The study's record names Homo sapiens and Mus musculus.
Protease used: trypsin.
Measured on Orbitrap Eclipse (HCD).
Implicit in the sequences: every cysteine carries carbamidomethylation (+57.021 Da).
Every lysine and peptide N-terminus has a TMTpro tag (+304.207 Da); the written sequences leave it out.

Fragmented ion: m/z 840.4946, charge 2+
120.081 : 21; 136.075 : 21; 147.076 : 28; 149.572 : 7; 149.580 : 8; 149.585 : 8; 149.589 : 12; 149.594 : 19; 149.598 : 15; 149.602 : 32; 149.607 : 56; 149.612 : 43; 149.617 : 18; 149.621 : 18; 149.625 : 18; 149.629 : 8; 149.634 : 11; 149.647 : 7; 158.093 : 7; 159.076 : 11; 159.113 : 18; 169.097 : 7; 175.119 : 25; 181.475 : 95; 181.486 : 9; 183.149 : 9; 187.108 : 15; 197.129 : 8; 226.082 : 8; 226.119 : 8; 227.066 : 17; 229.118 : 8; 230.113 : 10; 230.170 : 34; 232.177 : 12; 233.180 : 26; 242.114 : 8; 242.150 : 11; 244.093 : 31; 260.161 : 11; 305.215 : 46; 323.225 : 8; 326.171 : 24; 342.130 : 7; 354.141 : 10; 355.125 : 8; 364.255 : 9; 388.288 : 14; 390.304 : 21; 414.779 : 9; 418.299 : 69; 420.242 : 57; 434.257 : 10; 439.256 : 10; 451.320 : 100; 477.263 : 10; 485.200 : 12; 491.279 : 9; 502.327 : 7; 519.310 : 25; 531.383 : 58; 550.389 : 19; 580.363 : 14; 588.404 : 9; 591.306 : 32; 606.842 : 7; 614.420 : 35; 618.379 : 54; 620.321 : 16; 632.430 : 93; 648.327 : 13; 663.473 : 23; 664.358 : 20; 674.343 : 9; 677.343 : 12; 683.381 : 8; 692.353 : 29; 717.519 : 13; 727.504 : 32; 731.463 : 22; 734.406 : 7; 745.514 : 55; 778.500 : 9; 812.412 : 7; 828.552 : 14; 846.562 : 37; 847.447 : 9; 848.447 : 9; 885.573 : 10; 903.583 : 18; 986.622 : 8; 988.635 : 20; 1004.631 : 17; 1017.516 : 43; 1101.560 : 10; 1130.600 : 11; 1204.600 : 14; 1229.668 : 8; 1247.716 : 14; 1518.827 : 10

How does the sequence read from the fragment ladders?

Precursor m/z = 840.4946, charge = 2+, neutral mass = 1678.975 Da.

Stepping through the y ions from the C-terminus, beginning from water plus a proton (19.018):
y1 451.320: +432.302 = K(+304.21)
y2 550.389: +99.069 = V
y3 663.473: +113.084 = L/I
y4 778.500: +115.027 = D
y6 988.635: +210.135 = a gap (could be L/I + P, in either order)
MH+ - last y ion: 691.35 = residues not identified by this step

Beginning at a proton (1.007), read the b ions from the N-terminus:
b1 420.242: +419.235 = D with the terminal +304.21
b2 477.263: +57.021 = G
b3 591.306: +114.043 = N
b4 692.353: +101.047 = T
b? 1017.516: +325.163 = residues not identified by this step
b? 1130.600: +113.084 = L/I
b? 1229.668: +99.068 = V
Delta mass, final b ion to full peptide (MH+ minus water): 432.30 = K(+304.21)

These singly charged ions give only part of the sequence: DGNT{210.135}DLVK. L stands for leucine or isoleucine, which have the same mass.

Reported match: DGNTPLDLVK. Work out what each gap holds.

210.135 = PL (calculated 210.137)
Calculated mass 1678.975 Da; observed 1678.975 Da.

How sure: very strong
Interpreted peaks: 305.215 cleaved tag, 420.242 b1, 451.320 y1, 477.263 b2, 550.389 y2, 591.306 b3, 663.473 y3, 664.358 a4, 674.343 b4-H2O, 692.353 b4, 778.500 y4, 988.635 y6, 1017.516 b7, 1130.600 b8, 1229.668 b9